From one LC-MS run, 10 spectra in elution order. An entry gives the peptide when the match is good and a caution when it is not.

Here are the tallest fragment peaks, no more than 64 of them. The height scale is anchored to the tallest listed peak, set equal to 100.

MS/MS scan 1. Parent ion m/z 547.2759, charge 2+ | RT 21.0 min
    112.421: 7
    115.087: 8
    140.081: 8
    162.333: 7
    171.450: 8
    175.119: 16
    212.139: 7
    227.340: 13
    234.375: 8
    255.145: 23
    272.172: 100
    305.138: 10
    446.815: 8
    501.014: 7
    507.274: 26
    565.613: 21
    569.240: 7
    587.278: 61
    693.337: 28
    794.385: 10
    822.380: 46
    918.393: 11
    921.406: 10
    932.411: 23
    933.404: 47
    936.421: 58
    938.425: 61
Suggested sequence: (tmtpro)-GDTEDPR
Estimated confidence: 25%
Lower-ranked matches: none found
Observed mass: 1092.537 Da
Fragment ions: 272.172 = y2 | 822.380 = b5 | 255.145 = y2-NH3 | 175.119 = y1 | 794.385 = a5

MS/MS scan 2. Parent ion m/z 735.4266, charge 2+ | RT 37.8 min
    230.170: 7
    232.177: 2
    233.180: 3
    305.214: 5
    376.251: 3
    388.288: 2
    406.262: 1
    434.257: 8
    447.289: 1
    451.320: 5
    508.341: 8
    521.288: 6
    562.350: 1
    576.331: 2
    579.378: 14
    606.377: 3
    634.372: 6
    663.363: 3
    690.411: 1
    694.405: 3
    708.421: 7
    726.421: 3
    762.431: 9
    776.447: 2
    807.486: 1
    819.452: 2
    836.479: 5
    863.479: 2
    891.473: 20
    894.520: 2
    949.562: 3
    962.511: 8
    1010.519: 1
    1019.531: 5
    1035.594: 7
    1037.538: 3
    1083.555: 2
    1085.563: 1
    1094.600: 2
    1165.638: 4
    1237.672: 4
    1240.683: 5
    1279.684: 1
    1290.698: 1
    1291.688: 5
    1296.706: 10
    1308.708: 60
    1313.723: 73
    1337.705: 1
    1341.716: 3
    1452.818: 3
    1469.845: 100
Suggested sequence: (tmtpro)-AAESIDQK(tmtpro)
Estimated confidence: 95%
Lower-ranked matches: none found
Calculated mass: 1468.8383 Da
Cleavages seen: 7 of 7
Taxon: Rattus norvegicus
Observed mass: 1468.839 Da
Fragment ions: 1469.845 = precursor | 891.473 = b6 | 579.378 = y2 | 451.320 = y1 | 1019.531 = b7 | 305.214 = cleaved tag | 376.251 = b1 | 694.405 = y3 | 663.363 = b4 | 726.421 = precursor-H2O++ | 576.331 = b3 | 1094.600 = y7 | 894.520 = y5 | 776.447 = b5 | 863.479 = a6 | 447.289 = b2 | 562.350 = y2-NH3 | 807.486 = y4
Probably co-isolated: (tmtpro)-ESLQEAGK(tmtpro) (2+, m/z 735.43): 508.341 = y2 | 521.288 = b2 | 634.372 = b3 | 708.421 = y4 | 762.431 = b4 | 836.479 = y5 | 949.562 = y6 | 962.511 = b6

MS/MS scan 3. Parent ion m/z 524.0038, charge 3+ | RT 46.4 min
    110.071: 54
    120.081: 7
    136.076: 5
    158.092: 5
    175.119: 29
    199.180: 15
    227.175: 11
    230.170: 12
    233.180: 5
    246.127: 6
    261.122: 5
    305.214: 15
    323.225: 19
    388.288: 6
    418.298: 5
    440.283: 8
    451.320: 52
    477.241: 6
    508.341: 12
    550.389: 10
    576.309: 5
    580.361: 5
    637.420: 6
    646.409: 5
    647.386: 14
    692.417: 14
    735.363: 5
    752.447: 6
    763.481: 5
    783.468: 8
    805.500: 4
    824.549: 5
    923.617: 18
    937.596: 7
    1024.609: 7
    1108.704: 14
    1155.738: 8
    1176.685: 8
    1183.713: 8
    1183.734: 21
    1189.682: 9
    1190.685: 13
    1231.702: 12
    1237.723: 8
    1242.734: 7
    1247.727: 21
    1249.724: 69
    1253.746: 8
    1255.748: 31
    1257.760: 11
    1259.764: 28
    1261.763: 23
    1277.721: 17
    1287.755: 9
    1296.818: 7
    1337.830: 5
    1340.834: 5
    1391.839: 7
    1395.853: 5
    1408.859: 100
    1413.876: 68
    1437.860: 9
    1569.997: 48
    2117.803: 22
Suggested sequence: (tmtpro)-SK(tmtpro)VPYIVR
Estimated confidence: 70%
Lower-ranked matches: none found
Observed mass: 1568.990 Da
Fragment ions: 1569.997 = precursor | 175.119 = y1 | 1183.734 = b5 | 923.617 = b3 | 305.214 = cleaved tag | 647.386 = y5 | 1155.738 = a5 | 1296.818 = b6 | 136.076 = Imm-Y | 158.092 = y1-NH3 | 824.549 = b2

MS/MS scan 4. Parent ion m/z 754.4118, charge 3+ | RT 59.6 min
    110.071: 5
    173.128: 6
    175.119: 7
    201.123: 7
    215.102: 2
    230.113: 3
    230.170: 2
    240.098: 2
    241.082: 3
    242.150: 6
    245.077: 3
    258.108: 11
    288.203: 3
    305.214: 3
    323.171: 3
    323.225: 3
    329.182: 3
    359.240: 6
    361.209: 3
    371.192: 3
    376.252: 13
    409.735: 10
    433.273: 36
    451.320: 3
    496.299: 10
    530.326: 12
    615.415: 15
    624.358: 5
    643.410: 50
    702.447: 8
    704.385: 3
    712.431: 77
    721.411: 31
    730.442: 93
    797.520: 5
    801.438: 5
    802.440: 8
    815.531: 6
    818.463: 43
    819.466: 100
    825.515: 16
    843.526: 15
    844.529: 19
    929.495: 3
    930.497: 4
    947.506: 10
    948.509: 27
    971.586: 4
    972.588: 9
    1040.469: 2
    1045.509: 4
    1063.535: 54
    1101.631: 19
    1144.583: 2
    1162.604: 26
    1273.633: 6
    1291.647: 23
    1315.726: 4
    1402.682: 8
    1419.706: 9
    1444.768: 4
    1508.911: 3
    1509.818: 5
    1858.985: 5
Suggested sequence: not identified
Observed mass: 2260.214 Da

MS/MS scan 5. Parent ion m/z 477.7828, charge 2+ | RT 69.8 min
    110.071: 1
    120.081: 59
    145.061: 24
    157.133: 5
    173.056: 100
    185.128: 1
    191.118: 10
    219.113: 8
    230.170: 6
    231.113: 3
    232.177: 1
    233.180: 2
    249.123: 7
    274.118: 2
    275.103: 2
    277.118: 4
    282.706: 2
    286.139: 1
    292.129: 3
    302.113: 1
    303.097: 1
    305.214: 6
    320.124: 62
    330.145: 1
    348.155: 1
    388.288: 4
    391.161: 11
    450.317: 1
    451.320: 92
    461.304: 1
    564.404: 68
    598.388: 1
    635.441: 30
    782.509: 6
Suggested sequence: no peptide assigned
Observed mass: 953.551 Da

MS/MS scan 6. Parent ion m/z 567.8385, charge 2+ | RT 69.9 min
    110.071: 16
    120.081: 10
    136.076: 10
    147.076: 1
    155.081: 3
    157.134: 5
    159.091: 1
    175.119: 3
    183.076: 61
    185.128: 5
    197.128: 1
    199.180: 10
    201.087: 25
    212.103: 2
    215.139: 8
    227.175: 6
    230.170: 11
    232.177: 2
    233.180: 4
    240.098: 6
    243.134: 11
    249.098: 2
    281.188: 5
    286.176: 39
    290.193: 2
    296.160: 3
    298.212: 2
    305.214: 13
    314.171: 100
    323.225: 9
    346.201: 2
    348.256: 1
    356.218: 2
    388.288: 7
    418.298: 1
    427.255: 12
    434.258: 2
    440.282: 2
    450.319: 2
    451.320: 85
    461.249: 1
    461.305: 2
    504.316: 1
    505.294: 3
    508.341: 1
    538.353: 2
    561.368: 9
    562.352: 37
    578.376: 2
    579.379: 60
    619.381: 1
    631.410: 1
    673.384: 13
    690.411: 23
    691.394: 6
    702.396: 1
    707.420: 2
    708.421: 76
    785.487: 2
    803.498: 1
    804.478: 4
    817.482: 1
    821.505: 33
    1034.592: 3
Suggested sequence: (ac)-SALLEQK(tmtpro)
Estimated confidence: 85%
Lower-ranked matches: none found
Calculated mass: 1133.6617 Da
Cleavages seen: 5 of 6
Observed mass: 1133.662 Da
Fragment ions: 314.171 = b3 | 451.320 = y1 | 708.421 = y3 | 183.076 = b2-H2O | 579.379 = y2 | 286.176 = a3 | 562.352 = y2-NH3 | 821.505 = y4 | 201.087 = b2 | 690.411 = y3-H2O | 305.214 = cleaved tag | 427.255 = b4 | 243.134 = LE internal | 199.180 = LL-CO internal | 561.368 = y2-H2O | 215.139 = LE-CO internal | 691.394 = y3-NH3 | 227.175 = LL internal | 185.128 = AL internal | 157.134 = AL-CO internal | 804.478 = y4-NH3 | 296.160 = b3-H2O | 298.212 = ALL internal | 356.218 = LLE internal | 803.498 = y4-H2O

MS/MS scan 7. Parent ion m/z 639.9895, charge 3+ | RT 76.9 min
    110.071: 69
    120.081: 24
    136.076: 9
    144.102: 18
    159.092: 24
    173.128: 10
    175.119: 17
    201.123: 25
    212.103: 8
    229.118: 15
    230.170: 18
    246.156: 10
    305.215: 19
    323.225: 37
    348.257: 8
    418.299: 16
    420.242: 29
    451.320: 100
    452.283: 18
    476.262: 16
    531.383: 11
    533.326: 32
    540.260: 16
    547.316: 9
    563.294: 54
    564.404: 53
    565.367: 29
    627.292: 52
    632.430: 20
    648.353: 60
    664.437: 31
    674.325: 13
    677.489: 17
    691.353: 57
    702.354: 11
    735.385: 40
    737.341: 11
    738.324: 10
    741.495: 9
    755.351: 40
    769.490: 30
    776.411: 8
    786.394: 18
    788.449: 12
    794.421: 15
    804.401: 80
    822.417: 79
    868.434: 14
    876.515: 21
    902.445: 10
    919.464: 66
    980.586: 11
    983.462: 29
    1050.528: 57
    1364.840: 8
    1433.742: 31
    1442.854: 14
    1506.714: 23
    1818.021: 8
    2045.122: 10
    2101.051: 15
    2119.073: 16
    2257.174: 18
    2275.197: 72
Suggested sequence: (tmtpro)-LSDDSC(cam)PVEC(cam)K(tmtpro)
Estimated confidence: 80%
Lower-ranked matches: none found
Observed mass: 1916.947 Da
Fragment ions: 451.320 = y1 | 804.401 = b5-H2O | 822.417 = b5 | 735.385 = b4 | 305.215 = cleaved tag | 418.299 = b1 | 540.260 = y6-NH3++ | 794.421 = a5

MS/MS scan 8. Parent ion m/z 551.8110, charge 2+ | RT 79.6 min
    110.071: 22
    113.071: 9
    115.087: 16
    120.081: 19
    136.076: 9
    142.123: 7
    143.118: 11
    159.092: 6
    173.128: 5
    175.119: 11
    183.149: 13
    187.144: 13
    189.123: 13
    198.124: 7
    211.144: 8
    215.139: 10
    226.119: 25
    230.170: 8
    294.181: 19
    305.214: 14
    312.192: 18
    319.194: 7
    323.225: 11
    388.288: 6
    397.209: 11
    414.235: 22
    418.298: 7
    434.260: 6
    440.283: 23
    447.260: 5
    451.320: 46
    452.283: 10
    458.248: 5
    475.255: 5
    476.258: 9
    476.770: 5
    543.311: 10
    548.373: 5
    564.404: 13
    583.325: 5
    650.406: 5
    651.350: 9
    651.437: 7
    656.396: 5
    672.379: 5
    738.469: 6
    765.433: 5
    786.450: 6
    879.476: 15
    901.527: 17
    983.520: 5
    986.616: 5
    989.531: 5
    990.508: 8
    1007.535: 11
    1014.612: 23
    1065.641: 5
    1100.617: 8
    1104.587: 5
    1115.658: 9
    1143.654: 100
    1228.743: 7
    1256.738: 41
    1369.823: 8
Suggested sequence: not identified
Observed mass: 1101.607 Da

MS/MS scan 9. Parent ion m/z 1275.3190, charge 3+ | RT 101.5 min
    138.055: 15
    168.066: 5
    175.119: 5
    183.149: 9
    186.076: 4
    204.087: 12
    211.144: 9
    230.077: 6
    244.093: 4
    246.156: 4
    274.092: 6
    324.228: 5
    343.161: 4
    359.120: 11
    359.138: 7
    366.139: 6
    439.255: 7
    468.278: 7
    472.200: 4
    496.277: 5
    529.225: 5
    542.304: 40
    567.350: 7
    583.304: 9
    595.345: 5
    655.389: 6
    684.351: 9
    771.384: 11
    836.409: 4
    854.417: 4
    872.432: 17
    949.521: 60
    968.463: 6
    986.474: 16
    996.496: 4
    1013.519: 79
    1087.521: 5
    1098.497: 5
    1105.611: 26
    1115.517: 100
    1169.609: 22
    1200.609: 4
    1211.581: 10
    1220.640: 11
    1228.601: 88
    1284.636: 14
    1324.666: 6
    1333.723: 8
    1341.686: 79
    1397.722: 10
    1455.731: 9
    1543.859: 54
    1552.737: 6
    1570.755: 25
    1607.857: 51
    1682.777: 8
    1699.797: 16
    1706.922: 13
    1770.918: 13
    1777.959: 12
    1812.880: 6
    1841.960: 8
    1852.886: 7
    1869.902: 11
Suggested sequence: unassigned
Observed mass: 3822.935 Da

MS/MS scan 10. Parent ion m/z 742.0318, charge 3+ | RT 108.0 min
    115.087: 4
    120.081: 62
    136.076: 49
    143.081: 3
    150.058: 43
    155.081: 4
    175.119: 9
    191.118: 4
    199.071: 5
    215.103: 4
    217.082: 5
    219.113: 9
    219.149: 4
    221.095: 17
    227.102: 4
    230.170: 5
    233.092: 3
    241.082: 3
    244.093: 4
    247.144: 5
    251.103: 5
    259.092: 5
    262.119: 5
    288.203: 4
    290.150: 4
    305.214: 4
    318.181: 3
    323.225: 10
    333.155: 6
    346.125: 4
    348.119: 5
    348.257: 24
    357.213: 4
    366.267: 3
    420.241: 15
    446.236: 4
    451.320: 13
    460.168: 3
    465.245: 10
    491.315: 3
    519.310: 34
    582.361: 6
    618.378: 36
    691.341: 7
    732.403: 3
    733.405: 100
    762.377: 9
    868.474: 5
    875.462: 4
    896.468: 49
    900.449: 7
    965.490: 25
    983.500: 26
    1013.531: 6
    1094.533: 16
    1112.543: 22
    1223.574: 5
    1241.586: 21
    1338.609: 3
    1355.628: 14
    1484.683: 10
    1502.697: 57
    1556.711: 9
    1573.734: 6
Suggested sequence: unidentified
Observed mass: 2223.074 Da

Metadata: Sample species: Rattus norvegicus. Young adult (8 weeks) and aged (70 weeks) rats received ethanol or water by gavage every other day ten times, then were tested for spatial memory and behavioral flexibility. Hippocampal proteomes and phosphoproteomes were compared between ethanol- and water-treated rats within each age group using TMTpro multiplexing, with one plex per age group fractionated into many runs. Digestion was done with trypsin. The mass spectrometer was Q Exactive HF.